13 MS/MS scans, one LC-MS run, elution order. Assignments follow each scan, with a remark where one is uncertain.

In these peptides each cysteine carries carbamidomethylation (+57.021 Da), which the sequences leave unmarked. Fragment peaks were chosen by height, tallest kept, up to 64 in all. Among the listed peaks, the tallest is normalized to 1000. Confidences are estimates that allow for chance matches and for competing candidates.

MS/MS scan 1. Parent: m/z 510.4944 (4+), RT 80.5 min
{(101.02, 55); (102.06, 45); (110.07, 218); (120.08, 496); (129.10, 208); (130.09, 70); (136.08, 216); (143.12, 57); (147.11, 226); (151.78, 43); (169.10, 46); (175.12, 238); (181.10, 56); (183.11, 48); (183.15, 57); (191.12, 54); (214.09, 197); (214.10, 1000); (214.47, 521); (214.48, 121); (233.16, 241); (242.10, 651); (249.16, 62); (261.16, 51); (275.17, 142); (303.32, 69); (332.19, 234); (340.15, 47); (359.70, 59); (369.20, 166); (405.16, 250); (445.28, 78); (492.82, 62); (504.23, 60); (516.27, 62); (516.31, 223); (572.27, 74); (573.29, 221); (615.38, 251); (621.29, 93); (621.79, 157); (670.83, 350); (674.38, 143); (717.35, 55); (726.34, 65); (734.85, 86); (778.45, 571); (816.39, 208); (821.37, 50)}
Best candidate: LFM(ox)YQVGRPNEN(deam)GFGHR
Match probability: 0.95
Monoisotopic mass: 2037.9479 Da | Neutral mass: 2037.948 Da
Peak labels: imm(E) = 102.06, imm(H) = 110.07, imm(F) = 120.08, imm(Y) = 136.08, y1+ = 175.12, a2+ = 233.16, b2+ = 261.16, y3+ = 369.20, y4+ = 516.27, y5+ = 573.29, y11++ = 621.29, y12++ = 670.83, y13-NH3++ = 726.34, y13++ = 734.85, y14++ = 816.39

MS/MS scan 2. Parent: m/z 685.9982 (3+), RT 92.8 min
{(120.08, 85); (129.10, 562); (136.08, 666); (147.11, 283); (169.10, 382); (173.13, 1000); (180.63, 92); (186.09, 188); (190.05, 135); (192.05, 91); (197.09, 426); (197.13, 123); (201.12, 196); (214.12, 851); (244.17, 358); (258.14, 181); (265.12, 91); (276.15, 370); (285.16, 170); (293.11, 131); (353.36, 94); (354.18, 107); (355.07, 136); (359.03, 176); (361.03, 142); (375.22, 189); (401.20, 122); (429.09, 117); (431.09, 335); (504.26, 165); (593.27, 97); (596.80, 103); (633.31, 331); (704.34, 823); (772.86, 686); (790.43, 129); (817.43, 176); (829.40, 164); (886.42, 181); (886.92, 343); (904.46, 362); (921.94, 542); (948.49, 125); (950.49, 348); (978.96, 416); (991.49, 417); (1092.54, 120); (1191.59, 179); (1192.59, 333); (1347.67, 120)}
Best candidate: none found
Neutral mass: 2054.973 Da

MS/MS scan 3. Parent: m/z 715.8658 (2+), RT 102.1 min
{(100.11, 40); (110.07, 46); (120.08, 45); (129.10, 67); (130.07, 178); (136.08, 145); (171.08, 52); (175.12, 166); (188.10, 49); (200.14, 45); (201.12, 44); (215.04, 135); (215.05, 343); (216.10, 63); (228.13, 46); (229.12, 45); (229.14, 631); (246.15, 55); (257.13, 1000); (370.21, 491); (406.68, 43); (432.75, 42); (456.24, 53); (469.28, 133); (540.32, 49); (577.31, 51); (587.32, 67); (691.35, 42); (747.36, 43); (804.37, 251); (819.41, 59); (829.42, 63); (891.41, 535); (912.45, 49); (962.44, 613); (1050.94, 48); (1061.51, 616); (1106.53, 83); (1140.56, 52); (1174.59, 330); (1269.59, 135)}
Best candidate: (+26)-VMIVASGCAAAQAR
Match probability: 0.45
Also possible: (+26)-VMLVASGCAAAQAR, 0.45
I/L variants: identical fragment masses.
Neutral mass: 1429.717 Da
Peak labels for the first candidate: y1+ = 175.12, ASG internal = 216.10, a2+ = 229.14, y2+ = 246.15, b2+ = 257.13, b3+ = 370.21, b4+ = 469.28, b5+ = 540.32, y6+ = 587.32, y7+ = 747.36, y8+ = 804.37, y9+ = 891.41, y10+ = 962.44, y11+ = 1061.51, y12+ = 1174.59

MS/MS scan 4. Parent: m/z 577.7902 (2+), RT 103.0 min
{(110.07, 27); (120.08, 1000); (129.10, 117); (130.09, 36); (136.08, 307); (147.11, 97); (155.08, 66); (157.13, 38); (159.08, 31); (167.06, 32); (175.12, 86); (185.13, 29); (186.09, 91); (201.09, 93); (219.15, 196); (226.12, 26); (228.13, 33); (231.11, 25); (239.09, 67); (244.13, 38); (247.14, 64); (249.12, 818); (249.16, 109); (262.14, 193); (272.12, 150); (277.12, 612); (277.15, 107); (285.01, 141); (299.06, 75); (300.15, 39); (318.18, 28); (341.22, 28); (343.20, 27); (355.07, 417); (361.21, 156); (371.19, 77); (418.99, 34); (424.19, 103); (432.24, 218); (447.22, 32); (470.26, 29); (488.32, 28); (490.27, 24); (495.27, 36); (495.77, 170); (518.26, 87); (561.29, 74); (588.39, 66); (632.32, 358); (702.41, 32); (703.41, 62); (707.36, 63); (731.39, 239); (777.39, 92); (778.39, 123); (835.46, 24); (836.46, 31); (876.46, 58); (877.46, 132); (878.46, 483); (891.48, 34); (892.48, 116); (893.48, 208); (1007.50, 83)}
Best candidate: unassigned
Neutral mass: 1153.566 Da

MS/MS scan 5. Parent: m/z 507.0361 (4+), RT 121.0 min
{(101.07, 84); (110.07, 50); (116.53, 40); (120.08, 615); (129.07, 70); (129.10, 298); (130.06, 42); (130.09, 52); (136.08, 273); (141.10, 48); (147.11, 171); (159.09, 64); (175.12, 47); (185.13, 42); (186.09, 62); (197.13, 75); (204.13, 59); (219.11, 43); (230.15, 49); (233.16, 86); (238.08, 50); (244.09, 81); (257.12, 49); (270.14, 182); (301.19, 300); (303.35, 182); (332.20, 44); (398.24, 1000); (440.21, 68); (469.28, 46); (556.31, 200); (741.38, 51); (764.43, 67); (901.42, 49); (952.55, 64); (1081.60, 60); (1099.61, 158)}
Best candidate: ENITKPVVAFIAGQSAPPGK as its M+1 isotope
Match probability: 0.99
Monoisotopic mass: 2023.1102 Da | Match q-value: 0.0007 | Neutral mass: 2024.115 Da (M+1 peak)
Peak labels: imm(Q) = 101.07, imm(F) = 120.08, AG internal = 129.07, y1-H2O+ = 129.10, y1-NH3+ = 130.09, y1+ = 147.11, IA internal = 185.13, GQ internal = 186.09, PV internal = 197.13, y2+ = 204.13, AF internal = 219.11, TK internal = 230.15, b2+ = 244.09, AGQ internal = 257.12, y6-NH3++ = 270.14, y3+ = 301.19, AFI internal = 332.20, y4+ = 398.24, b4-H2O+ = 440.21, y5+ = 469.28, y6+ = 556.31, y8+ = 741.38, b7-H2O+ = 764.43, b9+ = 952.55, b10-H2O+ = 1081.60, b10+ = 1099.61

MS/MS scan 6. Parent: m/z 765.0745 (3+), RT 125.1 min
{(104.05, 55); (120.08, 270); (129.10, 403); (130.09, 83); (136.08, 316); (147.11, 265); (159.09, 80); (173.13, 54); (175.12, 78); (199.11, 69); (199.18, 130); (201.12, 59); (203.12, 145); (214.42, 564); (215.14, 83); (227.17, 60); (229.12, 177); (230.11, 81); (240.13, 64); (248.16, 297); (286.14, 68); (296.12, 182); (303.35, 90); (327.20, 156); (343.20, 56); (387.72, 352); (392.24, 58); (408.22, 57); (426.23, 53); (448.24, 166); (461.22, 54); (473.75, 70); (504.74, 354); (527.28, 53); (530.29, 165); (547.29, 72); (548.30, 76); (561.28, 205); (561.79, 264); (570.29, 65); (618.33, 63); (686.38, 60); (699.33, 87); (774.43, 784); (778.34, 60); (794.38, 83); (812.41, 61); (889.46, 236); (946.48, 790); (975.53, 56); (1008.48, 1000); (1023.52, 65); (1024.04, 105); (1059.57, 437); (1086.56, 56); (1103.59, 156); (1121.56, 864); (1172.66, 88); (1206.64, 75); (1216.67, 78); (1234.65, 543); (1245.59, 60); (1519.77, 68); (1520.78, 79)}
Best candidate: YFRPTEVDLLLGDPTKAETK
Match probability: 0.99
Monoisotopic mass: 2292.2002 Da | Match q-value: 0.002 | Neutral mass: 2292.202 Da
Peak labels: imm(F) = 120.08, y1-H2O+ = 129.10, y1-NH3+ = 130.09, imm(Y) = 136.08, y1+ = 147.11, PT internal = 199.11, LL-CO internal = 199.18, EV-CO internal = 201.12, LL internal = 227.17, EV internal = 229.12, y2+ = 248.16, LGD internal = 286.14, PTK internal = 327.20, y7++ = 387.72, y4+ = 448.24, y9++ = 473.75, b8++ = 504.74, PTKAE internal = 527.28, y10++ = 530.29, b9++ = 561.28, b9++ 13C = 561.79, y7+ = 774.43, b6+ = 794.38, y8+ = 889.46, y9+ = 946.48, b8+ = 1008.48, b18++ = 1023.52, y10+ = 1059.57, b9+ = 1121.56, y11+ = 1172.66, a10+ = 1206.64, b10+ = 1234.65, b13+ = 1519.77, b13+ 13C = 1520.78

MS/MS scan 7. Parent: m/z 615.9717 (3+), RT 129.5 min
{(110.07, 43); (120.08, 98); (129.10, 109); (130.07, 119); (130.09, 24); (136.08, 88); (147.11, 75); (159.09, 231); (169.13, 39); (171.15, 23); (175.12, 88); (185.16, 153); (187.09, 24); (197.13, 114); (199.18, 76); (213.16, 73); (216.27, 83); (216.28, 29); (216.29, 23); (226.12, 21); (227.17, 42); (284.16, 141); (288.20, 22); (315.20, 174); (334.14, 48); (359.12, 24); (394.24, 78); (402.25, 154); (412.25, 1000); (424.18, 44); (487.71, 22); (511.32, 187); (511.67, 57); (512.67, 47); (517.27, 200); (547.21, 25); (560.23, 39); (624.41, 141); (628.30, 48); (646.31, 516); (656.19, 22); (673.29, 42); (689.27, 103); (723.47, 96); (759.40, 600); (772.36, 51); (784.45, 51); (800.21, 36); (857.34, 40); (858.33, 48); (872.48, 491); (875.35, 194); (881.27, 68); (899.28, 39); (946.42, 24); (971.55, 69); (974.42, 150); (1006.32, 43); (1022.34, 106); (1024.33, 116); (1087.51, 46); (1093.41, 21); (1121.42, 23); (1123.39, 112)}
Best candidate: DSKNDQ(deam)WVILEDNLR
Match probability: 0.80
Also possible: DSKN(deam)DQWVILEDNLR, 0.20
The peaks do not settle the modification site.
Neutral mass: 1844.893 Da
Peak labels for the first candidate: imm(W) = 159.09, y1+ = 175.12, VI-CO internal = 185.16, IL-CO internal = 199.18, VI internal = 213.16, IL internal = 227.17, y2+ = 288.20, NDQ(deam) internal = 359.12, y3+ = 402.25, b8++ = 487.71, y4+ = 517.27, b5+ = 560.23, y5-H2O+ = 628.30, y5+ = 646.31, b6+ = 689.27, y6+ = 759.40, b7-H2O+ = 857.34, b7-NH3+ = 858.33, y7+ = 872.48, b7+ = 875.35, a8+ = 946.42, y8+ = 971.55, b8+ = 974.42, b9+ = 1087.51

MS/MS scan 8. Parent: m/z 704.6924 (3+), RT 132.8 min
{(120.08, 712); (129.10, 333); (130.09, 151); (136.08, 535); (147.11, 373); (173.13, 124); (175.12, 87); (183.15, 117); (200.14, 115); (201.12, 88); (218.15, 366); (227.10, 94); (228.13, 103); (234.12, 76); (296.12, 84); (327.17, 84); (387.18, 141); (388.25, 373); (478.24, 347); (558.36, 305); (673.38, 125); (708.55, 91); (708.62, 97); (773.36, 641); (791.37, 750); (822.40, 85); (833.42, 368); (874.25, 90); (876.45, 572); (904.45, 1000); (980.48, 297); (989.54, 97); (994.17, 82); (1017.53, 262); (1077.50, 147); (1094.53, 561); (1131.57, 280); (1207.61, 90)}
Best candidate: RGYTPESILNFCDGIGIAK as its M+1 isotope
Match probability: 0.99
Monoisotopic mass: 2110.0517 Da | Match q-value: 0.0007 | Neutral mass: 2111.055 Da (M+1 peak)
Peak labels: imm(F) = 120.08, y1-H2O+ = 129.10, y1-NH3+ = 130.09, imm(Y) = 136.08, y1+ = 147.11, y2-H2O+ = 200.14, y2-NH3+ = 201.12, y2+ = 218.15, PE internal = 227.10, LN internal = 228.13, b7-H2O++ = 387.18, y4+ = 388.25, b4+ = 478.24, y6+ = 558.36, y7+ = 673.38, b7-H2O+ = 773.36, b7+ = 791.37, y8+ = 833.42, a8+ = 876.45, b8+ = 904.45, y9+ = 980.48, a9+ = 989.54, b9+ = 1017.53, y10-NH3+ = 1077.50, y10+ = 1094.53, b10+ = 1131.57, y11+ = 1207.61

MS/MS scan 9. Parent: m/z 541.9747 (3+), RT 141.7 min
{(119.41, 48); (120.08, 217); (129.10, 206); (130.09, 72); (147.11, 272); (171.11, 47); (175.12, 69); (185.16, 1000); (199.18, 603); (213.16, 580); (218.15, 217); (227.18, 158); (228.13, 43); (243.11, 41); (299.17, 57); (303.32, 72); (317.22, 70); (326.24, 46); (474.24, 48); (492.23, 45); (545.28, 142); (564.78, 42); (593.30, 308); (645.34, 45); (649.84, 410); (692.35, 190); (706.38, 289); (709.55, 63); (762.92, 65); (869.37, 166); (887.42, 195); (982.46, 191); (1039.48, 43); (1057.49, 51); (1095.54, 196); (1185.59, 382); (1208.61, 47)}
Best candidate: VLIIGGAIANFTDVAK plus a sodium ion in place of a proton (+21.982 Da), site not determined
Match probability: 0.90
Neutral mass: 1622.902 Da
Peak labels: imm(F) = 120.08, y1-H2O+ = 129.10, y1-NH3+ = 130.09, y1+ = 147.11, IG internal = 171.11, a2+ = 185.16, LI-CO internal = 199.18, b2+ = 213.16, y2+ = 218.15, LI internal = 227.18, IGG internal = 228.13, IAN internal = 299.17, y3+ = 317.22, b3+ = 326.24, y11++ = 564.78, y12++ = 593.30, y13++ = 649.84, y14++ = 706.38, y15++ = 762.92, y8+ = 887.42, y12+ = 1185.59

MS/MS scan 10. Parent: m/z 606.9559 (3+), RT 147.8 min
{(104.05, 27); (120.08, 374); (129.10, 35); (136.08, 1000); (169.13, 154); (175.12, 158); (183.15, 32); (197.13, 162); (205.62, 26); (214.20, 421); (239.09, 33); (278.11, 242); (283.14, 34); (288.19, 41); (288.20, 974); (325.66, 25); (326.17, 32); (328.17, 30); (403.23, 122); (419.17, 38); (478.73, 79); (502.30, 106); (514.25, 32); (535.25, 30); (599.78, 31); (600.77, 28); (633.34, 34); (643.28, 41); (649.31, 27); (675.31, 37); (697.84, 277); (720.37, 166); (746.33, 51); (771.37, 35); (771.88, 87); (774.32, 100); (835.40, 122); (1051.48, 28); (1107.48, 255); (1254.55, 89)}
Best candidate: not identified
Neutral mass: 1817.846 Da

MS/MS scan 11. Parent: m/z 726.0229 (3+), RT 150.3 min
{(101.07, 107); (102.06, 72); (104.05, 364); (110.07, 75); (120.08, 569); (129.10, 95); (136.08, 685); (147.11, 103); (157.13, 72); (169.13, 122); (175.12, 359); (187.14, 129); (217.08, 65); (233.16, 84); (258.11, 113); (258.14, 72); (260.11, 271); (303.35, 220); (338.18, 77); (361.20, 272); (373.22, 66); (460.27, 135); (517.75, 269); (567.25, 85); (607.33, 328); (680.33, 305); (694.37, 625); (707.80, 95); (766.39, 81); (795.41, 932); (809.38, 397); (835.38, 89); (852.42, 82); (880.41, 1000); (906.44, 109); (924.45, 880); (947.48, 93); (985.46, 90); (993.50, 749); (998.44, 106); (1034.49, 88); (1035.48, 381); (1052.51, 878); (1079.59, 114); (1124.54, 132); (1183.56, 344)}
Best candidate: ALHENVVDLMEETSFVWR as its M+1 isotope
Match probability: 0.90
Monoisotopic mass: 2174.0466 Da | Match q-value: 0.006 | Neutral mass: 2175.047 Da (M+1 peak)
Peak labels: imm(E) = 102.06, imm(M) = 104.05, imm(H) = 110.07, imm(F) = 120.08, a2+ = 157.13, y1+ = 175.12, y2+ = 361.20, y3+ = 460.27, y4+ = 607.33, y5+ = 694.37, y6+ = 795.41, y7-H2O+ = 906.44, y7+ = 924.45, y8-H2O+ = 1035.48, y17++ = 1052.51

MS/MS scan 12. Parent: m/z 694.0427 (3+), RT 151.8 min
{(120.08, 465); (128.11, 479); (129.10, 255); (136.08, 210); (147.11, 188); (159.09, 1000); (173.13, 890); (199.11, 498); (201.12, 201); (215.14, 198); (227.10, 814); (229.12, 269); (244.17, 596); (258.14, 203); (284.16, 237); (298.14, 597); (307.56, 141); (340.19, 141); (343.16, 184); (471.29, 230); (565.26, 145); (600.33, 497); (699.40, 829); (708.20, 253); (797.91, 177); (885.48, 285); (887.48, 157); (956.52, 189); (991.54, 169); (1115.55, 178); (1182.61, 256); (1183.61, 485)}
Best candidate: SIGILN(deam)NLAPEAWVEINPK as its M+1 isotope
Match probability: 0.50
Also possible: SIGILNN(deam)LAPEAWVEINPK as its M+1 isotope, 0.40
Neutral mass: 2079.106 Da (M+1 peak)
Peak labels for the first candidate: y1-H2O+ = 129.10, y1+ = 147.11, imm(W) = 159.09, a2+ = 173.13, PE-CO internal = 199.11, b2+ = 201.12, PE internal = 227.10, LN(deam) internal = 229.12, y2+ = 244.17, b3+ = 258.14, APE internal = 298.14, LN(deam)N internal = 343.16, y4+ = 471.29, y5+ = 600.33, y6+ = 699.40, y7+ = 885.48, y8+ = 956.52, y10+ = 1182.61, y10+ 13C = 1183.61

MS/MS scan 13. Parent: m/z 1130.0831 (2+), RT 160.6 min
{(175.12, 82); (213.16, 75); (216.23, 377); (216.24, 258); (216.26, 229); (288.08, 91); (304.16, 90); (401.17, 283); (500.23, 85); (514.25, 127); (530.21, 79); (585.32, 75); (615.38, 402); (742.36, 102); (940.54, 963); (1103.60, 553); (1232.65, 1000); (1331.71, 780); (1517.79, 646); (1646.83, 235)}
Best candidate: no peptide assigned
Neutral mass: 2258.152 Da

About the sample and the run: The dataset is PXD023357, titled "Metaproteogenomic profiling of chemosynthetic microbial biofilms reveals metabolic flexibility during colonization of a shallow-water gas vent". Conditions of this sample: organism: microbial mat metagenome (Epsilon- and Gammaproteobacteria); material: filamentous microbial biofilm; setting: shallow-water marine gas vent, about 3 m depth; extract: total protein, Laemmli buffer and urea, in-gel trypsin digest; method: label-free nanoLC-MS/MS, C18, Q Exactive HF, data-dependent acquisition. The digest was prepared with trypsin.